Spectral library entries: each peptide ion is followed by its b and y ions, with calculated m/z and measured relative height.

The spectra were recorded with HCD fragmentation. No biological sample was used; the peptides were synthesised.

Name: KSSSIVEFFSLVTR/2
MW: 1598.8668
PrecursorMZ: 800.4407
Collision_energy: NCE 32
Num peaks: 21
175.119 231 y(1)
216.134 114 b(2)
276.167 79 y(2)
303.166 50 b(3)
375.235 42 y(3)
390.198 59 b(4)
488.319 39 y(4)
503.282 179 b(5)
575.351 205 y(5)
602.351 143 b(6)
722.420 230 y(6)
731.393 74 b(7)
869.488 537 y(7)
878.462 75 b(8)
998.531 841 y(8)
1025.530 40 b(9)
1097.599 999 y(9)
1210.683 211 y(10)
1297.715 131 y(11)
1384.747 289 y(12)
1471.779 454 y(13)

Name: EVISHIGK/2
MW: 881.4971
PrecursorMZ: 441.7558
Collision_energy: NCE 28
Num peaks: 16
147.113 135 y(1)
204.134 325 y(2)
227.642 9 y(4)++
229.118 325 b(2)
271.158 115 y(5)++
317.218 275 y(3)
327.700 350 y(6)++
342.202 14 b(3)
377.235 52 y(7)++
454.277 257 y(4)
541.309 960 y(5)
566.293 26 b(5)
654.393 999 y(6)
679.377 17 b(6)
736.399 43 b(7)
753.462 45 y(7)

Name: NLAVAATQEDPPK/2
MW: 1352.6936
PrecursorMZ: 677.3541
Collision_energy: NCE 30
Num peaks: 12
147.113 331 y(1)
228.134 692 b(2)
244.166 163 y(2)
299.171 802 b(3)
341.218 999 y(3)
357.177 254 y(6)++
456.245 135 y(4)
814.394 157 y(7)
885.431 318 y(8)
956.468 734 y(9)
1055.537 593 y(10)
1126.574 419 y(11)

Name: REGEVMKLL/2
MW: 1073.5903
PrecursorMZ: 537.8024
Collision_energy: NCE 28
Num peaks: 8
132.102 127 y(1)
245.186 275 y(2)
373.281 86 y(3)
415.713 61 b(7)++
472.255 915 b(8)++
571.283 269 b(5)
702.324 999 b(6)
830.419 718 b(7)

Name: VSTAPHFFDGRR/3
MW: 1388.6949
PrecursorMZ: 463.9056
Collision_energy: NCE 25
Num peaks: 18
175.119 30 y(1)
187.108 91 b(2)
194.624 101 y(3)++
252.138 18 y(4)++
288.155 11 b(3)
359.193 5 b(4)
388.242 32 y(3)
399.206 12 y(6)++
467.736 25 y(7)++
516.262 378 y(8)++
551.781 145 y(9)++
593.304 43 b(6)
602.305 700 y(10)++
608.299 13 b(11)++
645.821 999 y(11)++
650.337 2 y(5)
797.405 6 y(6)
1002.468 13 b(9)

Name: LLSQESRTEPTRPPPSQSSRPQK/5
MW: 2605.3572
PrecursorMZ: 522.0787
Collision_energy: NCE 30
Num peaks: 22
147.113 244 y(1)
227.175 778 b(2)
308.182 27 y(5)++
314.207 55 b(3)
351.698 122 y(6)++
372.224 57 y(3)
415.728 102 y(7)++
507.770 29 y(9)++
521.618 520 y(14)+++
556.296 74 y(10)++
598.315 174 y(16)+++
604.823 284 y(11)++
615.357 280 y(5)
679.359 307 y(18)+++
702.389 688 y(6)
722.373 999 y(19)+++
733.397 50 y(13)++
765.060 500 y(20)+++
781.924 346 y(14)++
794.070 678 y(21)+++
830.448 166 y(7)
917.480 106 y(8)

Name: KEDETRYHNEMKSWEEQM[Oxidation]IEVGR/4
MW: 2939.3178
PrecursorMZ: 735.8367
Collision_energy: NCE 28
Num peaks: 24
175.119 480 y(1)
232.140 383 y(2)
258.145 176 b(2)
331.209 730 y(3)
360.689 204 y(6)++
373.172 233 b(3)
460.251 906 y(4)
530.246 201 b(8)++
573.336 999 y(5)
587.268 161 b(9)++
651.789 288 b(10)++
655.292 255 b(15)+++
698.306 529 b(16)+++
717.309 510 b(11)++
740.992 327 b(17)+++
781.357 281 b(12)++
790.004 405 b(18)+++
848.429 442 y(7)
895.067 655 y(21)+++
917.912 199 b(14)++
938.082 600 y(22)+++
977.472 322 y(8)
982.434 261 b(15)++
1046.955 286 b(16)++

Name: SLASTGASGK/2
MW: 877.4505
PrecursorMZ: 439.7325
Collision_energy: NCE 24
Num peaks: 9
147.113 114 y(1)
201.123 437 b(2)
272.160 73 b(3)
359.193 14 b(4)
396.217 21 y(9)++
419.225 52 y(5)
520.273 86 y(6)
607.305 293 y(7)
678.342 999 y(8)

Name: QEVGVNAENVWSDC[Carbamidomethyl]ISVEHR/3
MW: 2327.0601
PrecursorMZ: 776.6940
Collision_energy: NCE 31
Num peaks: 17
175.119 286 y(1)
258.108 274 b(2)
312.178 317 y(2)
357.177 76 b(3)
441.220 350 y(3)
540.289 221 y(4)
627.310 677 b(6)
627.321 677 y(5)
644.791 132 y(10)++
740.405 301 y(6)
900.436 483 y(7)
908.408 251 y(15)++
941.432 68 b(9)
1015.463 387 y(8)
1102.495 999 y(9)
1288.574 758 y(10)
1387.642 111 y(11)

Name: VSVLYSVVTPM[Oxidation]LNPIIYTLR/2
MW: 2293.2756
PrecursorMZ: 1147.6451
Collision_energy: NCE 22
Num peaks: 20
175.119 45 y(1)
286.176 28 b(3)
288.203 28 y(2)
389.251 75 y(3)
399.260 60 b(4)
552.314 157 y(4)
562.324 110 b(5)
649.356 70 b(6)
665.398 64 y(5)
748.424 143 b(7)
847.492 168 b(8)
875.535 123 y(7)
948.540 240 b(9)
989.578 83 y(8)
1305.712 26 b(12)
1346.750 999 y(11)
1447.798 526 y(12)
1546.866 298 y(13)
1645.935 36 y(14)
1732.967 52 y(15)

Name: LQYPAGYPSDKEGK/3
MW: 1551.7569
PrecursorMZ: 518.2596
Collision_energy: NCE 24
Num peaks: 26
147.113 7 y(1)
204.134 35 y(2)
231.140 4 y(4)++
242.150 411 b(2)
333.177 8 y(3)
380.695 137 y(7)++
405.213 85 b(3)
461.272 16 y(4)
462.227 7 y(8)++
490.738 12 y(9)++
502.266 5 b(4)
526.256 30 y(10)++
573.303 2 b(5)
574.783 563 y(11)++
576.299 9 y(5)
630.325 64 b(6)
656.314 999 y(12)++
663.331 22 y(6)
675.322 5 b(12)++
720.344 54 y(13)++
760.384 158 y(7)
793.388 26 b(7)
923.447 9 y(8)
980.468 28 y(9)
1051.505 21 y(10)
1148.558 9 y(11)

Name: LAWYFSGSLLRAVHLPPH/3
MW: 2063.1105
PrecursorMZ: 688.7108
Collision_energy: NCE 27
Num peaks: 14
156.077 68 y(1)
185.128 294 b(2)
350.182 624 y(3)
371.208 195 b(3)
463.266 47 y(4)
600.325 51 y(5)
648.880 163 y(12)++
692.396 479 y(13)++
765.931 982 y(14)++
768.372 64 b(6)
847.462 999 y(15)++
940.502 502 y(16)++
976.021 314 y(17)++
1530.854 62 y(14)

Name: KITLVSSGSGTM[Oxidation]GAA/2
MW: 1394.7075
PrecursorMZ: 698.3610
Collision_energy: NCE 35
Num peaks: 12
161.092 415 y(2)
218.114 407 y(3)
242.186 651 b(2)
343.234 436 b(3)
365.149 464 y(4)
456.318 584 b(4)
516.290 195 b(11)++
555.386 999 b(5)
642.419 266 b(6)
729.451 314 b(7)
930.525 408 b(10)
1031.573 673 b(11)

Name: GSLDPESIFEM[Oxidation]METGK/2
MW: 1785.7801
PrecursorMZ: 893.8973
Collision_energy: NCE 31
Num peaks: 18
145.061 240 b(2)
147.113 275 y(1)
204.134 282 y(2)
258.145 251 b(3)
305.182 532 y(3)
373.172 410 b(4)
434.225 242 y(4)
565.265 305 y(5)
686.299 152 b(7)
707.815 682 y(12)++
712.300 177 y(6)
765.329 108 y(13)++
841.343 326 y(7)
988.411 999 y(8)
1101.495 355 y(9)
1188.527 647 y(10)
1317.570 118 y(11)
1414.623 967 y(12)